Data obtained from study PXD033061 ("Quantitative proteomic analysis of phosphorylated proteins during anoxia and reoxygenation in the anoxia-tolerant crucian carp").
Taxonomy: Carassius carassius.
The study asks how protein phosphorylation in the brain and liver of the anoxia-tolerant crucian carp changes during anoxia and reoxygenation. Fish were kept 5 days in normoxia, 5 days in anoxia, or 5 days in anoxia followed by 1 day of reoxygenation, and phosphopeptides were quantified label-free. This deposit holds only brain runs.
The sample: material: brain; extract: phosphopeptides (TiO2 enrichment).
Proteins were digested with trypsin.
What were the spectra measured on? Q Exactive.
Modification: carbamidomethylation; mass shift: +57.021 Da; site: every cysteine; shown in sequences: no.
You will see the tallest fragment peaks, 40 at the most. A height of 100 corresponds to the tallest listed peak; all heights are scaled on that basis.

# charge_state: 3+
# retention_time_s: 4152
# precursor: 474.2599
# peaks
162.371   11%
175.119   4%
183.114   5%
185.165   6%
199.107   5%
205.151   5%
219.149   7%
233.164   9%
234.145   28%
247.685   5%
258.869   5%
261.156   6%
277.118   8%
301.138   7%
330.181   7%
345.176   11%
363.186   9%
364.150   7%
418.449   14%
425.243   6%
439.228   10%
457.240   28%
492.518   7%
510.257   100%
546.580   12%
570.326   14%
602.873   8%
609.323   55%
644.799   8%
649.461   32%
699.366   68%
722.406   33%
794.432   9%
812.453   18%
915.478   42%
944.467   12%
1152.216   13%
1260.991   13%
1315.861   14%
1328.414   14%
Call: KAQELELVFESK
Match probability: 99%
Modified residues: none; Monoisotopic mass: 1419.7609 Da; Precursor mass error: -2.2 ppm; Intensity explained: 60%; Bonds covered: 7 of 11; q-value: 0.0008; Precursor neutral mass: 1419.758 Da; Order taken from the database: K1-E4, S11-K12
Interpreted peaks:
- 234.145: y2
- 363.186: y3
- 510.257: y4
- 609.323: y5
- 722.406: y6
- 457.240: b4
- 570.326: b5
- 699.366: b6
- 812.453: b7
- 345.176: y3-H2O
- 183.114: b2-NH3
- 439.228: b4-H2O
- 794.432: b7-H2O
- 277.118: int(FE)
- 364.150: int(FES)